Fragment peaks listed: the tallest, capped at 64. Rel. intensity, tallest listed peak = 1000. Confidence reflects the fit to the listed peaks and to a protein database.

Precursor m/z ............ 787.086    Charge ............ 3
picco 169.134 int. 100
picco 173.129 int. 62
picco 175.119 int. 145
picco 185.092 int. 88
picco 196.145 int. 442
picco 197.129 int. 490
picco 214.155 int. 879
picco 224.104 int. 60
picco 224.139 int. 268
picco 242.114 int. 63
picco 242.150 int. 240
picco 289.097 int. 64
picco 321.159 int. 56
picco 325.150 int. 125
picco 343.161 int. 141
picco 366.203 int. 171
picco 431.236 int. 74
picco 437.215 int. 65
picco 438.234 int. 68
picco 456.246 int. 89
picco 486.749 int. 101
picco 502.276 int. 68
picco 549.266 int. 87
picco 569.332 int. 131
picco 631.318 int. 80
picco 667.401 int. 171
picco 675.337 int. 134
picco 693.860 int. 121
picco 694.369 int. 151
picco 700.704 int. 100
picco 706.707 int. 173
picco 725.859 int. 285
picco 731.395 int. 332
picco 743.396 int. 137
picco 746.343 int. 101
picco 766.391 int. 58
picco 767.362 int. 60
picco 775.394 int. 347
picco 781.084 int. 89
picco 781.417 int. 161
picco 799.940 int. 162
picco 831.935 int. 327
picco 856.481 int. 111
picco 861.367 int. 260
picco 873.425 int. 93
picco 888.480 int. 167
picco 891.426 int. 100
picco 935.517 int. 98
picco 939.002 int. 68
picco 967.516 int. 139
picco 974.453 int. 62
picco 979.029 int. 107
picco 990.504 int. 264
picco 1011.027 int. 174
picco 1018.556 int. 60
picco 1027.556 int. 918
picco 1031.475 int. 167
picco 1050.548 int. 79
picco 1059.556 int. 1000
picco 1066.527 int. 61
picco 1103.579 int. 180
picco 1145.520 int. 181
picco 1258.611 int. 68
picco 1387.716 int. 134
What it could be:
1. QLPSGTLLVTGPYSVN[+0.9840]GVPM[+15.9949]RR 0.90
2. QLPSGTLLVTGPYSVN[+0.9840]GVP[+15.9949]MRR 0.05
These differ only in where the modification sits.
Modifications: deamidation on N16 and oxidation on M20
Chemical formula: C103H171N29O32S
Calculated monoisotopic mass: 2358.2366 Da
Bonds covered: 11 of 21
Species: Ectocarpus siliculosus
Neutral mass: 2358.236 Da
Residues whose order the peaks leave open: Q1-L2, G11-N16, G17-R21
What each peak is, taking the likeliest candidate:
- 175.119: y_1
- 731.395: y_6
- 366.203: y_6^2
- 675.337: y_12^2
- 725.859: y_13^2
- 775.394: y_14^2
- 831.935: y_15^2
- 888.480: y_16^2
- 939.002: y_17^2
- 967.516: y_18^2
- 1011.027: y_19^2
- 1059.556: y_20^2
- 706.707: y_20^3
- 242.150: b_2
- 667.401: y_6-64
- 693.860: y_13-64^2
- 743.396: y_14-64^2
- 766.391: y_14-18^2
- 799.940: y_15-64^2
- 856.481: y_16-64^2
- 935.517: y_18-64^2
- 979.029: y_19-64^2
- 1027.556: y_20-64^2
- 1050.548: y_20-18^2
- 224.139: b_2-18
- 214.155: a_2
- 781.084: parent-18^3
- 781.417: parent-17^3
- 169.134: int. VP-28
- 185.092: int. PS
- 197.129: int. VP
- 224.104: int. PSG-18
- 242.114: int. PSG
- 343.161: int. PSGT
- 456.246: int. PSGTL
- 569.332: int. PSGTLL

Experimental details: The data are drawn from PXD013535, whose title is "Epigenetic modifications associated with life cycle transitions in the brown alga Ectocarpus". The sample derives from Ectocarpus siliculosus. Sample details: strain: Ec32; material: histones from isolated nuclei; extract: acid-extracted histones, SDS-PAGE gel band, protease digest. Peptides were generated by digestion with trypsin. Instrument and fragmentation method: Q Exactive HF-X, HCD.